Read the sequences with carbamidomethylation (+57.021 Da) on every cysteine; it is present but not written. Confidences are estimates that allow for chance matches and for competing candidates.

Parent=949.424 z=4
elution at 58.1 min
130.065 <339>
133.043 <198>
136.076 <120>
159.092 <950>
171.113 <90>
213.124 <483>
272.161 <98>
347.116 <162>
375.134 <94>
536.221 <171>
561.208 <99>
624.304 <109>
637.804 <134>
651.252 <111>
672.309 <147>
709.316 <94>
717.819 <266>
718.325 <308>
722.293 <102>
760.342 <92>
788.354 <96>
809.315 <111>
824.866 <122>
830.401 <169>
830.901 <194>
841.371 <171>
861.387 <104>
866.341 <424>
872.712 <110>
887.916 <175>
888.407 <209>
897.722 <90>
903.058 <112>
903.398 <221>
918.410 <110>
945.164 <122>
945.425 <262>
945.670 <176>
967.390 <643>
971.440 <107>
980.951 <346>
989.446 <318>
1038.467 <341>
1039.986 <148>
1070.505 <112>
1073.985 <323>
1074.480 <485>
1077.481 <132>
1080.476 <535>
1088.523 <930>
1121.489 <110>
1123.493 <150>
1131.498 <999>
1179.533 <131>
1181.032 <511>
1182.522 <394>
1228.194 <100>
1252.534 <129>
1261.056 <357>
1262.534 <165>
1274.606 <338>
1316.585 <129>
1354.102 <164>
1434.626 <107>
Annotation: {"133.043": "Imm-C(cam)", "136.076": "Imm-Y", "159.092": "Imm-W", "171.113": "b2", "272.161": "b3", "347.116": "internal WC", "375.134": "internal CVD", "561.208": "internal WCVD", "637.804": "b12^2", "717.819": "b13^2", "718.325": "b13^2+i", "760.342": "b7", "824.866": "b15^2", "830.401": "y15^2", "830.901": "y15^2+i", "861.387": "b8", "887.916": "y16^2", "903.058": "y23^3", "903.398": "y23^3+i", "918.410": "b9", "945.164": "p-17^4", "971.440": "b10-18", "980.951": "y17^2", "989.446": "b10", "1038.467": "y18^2", "1070.505": "b11-18", "1073.985": "y19^2", "1074.480": "y19^2+i", "1088.523": "b11", "1131.498": "y20^2", "1181.032": "y21^2", "1252.534": "y22-17^2", "1261.056": "y22^2", "1274.606": "b12", "1354.102": "y23^2", "1434.626": "b13"}
Ranking: {"LGTYMGHTGAVWCVDADWDTKHVLTGSADN(+0.98)SCRL": "90%"}
Theoretical neutral mass: 3793.6923 Da; Cleavages seen: 15 of 33; Protein: Eukaryotic translation initiation factor 3 subunit I (EIF3I, Q13347); Measured neutral mass: 3793.667 Da; Residues whose order the peaks leave open: L1-G2, Y4-H7, T20-L34

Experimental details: Sample species: Homo sapiens. Sample conditions: strain: Jurkat; extract: K-GG peptide immunoprecipitation; method: SILAC triple labelling (light/medium/heavy), basic reversed-phase fractionation; fraction: basic reversed-phase fraction 5. The peptide ions were fragmented by HCD.